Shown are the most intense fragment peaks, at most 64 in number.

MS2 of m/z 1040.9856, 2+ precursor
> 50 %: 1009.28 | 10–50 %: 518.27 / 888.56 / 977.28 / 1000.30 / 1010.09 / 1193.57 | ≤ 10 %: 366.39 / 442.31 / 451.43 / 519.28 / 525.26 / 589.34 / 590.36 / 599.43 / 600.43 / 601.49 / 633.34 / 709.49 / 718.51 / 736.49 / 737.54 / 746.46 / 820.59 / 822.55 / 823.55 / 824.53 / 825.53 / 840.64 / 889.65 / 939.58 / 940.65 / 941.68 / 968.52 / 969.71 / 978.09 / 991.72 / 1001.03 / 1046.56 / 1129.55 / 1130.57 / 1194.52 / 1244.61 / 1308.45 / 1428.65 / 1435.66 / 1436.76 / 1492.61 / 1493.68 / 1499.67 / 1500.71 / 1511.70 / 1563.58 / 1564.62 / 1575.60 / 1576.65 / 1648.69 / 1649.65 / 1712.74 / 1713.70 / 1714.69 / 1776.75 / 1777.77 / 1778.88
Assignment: (itraq8)-HM(ox)ALDM(ox)GNEIDTQNR (90%)
Modified residues: an iTRAQ 8-plex tag on the N-terminus, oxidation on M2 and oxidation on M6; Elemental formula: C76[13C]7H137N26[15N]O31S2; Calculated mass: 2079.9620 Da; Mass error: -2.6 ppm; Matched intensity: 18%; Protein: Synaptosomal-associated protein 25 (Snap25, P60881); Neutral mass: 2079.957 Da; Order not fixed by the main ion series: A3-D5, G7-E9, T12-R15
Matched peaks: 518.27 (y4), 633.34 (y5), 746.46 (y6), 1046.56 (y9), 1193.57 (y10), 1492.61 (y13), 820.59 (y14²⁺), 442.31 (b1), 589.34 (b2), 888.56 (b5), 519.28 (y4+i), 889.65 (b5+i), 1194.52 (y10+i), 1493.68 (y13+i)

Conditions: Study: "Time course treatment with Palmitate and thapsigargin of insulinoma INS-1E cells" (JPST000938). Species: Rattus rattus. Sample conditions: material: INS-1E insulinoma cells; strain: INS-1E. Digestion enzyme: trypsin. Acquisition details: instrument LTQ Orbitrap Velos, fragmentation CID. Expect fragment mass errors of up to 0.5 m/z.